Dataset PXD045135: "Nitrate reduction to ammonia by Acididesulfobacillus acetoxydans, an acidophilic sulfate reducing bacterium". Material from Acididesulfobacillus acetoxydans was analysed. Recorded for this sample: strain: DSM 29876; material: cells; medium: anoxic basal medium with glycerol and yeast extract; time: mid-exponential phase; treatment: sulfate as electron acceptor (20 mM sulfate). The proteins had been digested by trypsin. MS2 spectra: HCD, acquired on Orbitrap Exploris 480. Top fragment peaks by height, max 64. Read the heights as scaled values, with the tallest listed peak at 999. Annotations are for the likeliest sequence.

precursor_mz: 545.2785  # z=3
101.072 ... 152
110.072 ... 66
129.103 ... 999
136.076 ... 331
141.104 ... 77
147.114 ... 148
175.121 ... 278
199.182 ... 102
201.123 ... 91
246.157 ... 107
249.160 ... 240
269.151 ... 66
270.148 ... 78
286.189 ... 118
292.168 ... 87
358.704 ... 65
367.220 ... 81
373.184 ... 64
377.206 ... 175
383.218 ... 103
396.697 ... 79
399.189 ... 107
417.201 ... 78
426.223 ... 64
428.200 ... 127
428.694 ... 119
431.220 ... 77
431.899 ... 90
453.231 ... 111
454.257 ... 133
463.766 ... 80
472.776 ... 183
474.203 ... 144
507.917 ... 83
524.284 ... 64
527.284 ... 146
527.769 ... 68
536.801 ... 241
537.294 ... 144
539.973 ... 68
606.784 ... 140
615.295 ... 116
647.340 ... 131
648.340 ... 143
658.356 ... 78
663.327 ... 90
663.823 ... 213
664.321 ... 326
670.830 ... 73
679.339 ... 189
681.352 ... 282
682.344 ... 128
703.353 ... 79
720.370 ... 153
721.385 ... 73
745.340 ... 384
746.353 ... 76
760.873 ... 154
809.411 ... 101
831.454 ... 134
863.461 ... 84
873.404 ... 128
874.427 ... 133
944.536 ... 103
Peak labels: 101.07 -> imm. Q | 110.07 -> imm. H | 136.08 -> imm. Y | 175.12 -> y1 | 246.16 -> y2 | 249.16 -> a2 | 373.18 -> y7^2+ | 383.22 -> y3 | 428.20 -> y8-18^2+ | 428.69 -> y8-17^2+ | 453.23 -> y12^3+ | 454.26 -> y4 | 537.29 -> y5-64 | 606.78 -> y11-17^2+ | 615.30 -> y11^2+ | 647.34 -> y12-64^2+ | 648.34 -> b5 | 670.83 -> y12-17^2+ | 679.34 -> y12^2+ | 681.35 -> y7-64 | 745.34 -> y7 | 760.87 -> y13^2+ | 809.41 -> y8-64 | 873.40 -> y8
Candidates, best first:
#1 LYKQDIQGSM[+15.9949]AHAR (confidence 0.99)
Elemental formula: C69H112N22O22S
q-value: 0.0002
Measured neutral mass: 1632.814 Da